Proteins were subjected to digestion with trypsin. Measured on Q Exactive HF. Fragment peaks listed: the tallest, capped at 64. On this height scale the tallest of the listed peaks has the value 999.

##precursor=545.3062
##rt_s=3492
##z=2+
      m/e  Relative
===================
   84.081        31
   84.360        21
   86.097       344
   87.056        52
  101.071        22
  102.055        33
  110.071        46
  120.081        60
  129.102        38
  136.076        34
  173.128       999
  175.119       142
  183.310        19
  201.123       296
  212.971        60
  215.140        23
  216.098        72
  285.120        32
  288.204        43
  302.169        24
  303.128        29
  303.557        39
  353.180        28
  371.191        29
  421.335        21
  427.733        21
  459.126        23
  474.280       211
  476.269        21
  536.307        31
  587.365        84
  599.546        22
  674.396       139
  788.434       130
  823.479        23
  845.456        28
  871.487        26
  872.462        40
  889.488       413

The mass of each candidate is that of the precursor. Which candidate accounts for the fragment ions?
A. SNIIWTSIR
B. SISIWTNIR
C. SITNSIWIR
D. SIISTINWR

C, which is SITNSIWIR. Per candidate, the matched b and y ions number 2 for A, 4 for B, 9 for C and 3 for D.

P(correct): 99%
Peaks accounted for: 86.097 [immonium L/I] | 87.056 [immonium N] | 173.128 [a2] | 175.119 [y1] | 201.123 [b2] | 215.140 [int IT] | 216.098 [int TN] | 285.120 [int TNS-18] | 288.204 [y2] | 302.169 [b3] | 303.128 [int TNS] | 474.280 [y3] | 587.365 [y4] | 674.396 [y5] | 788.434 [y6] | 872.462 [y7-17] | 889.488 [y7]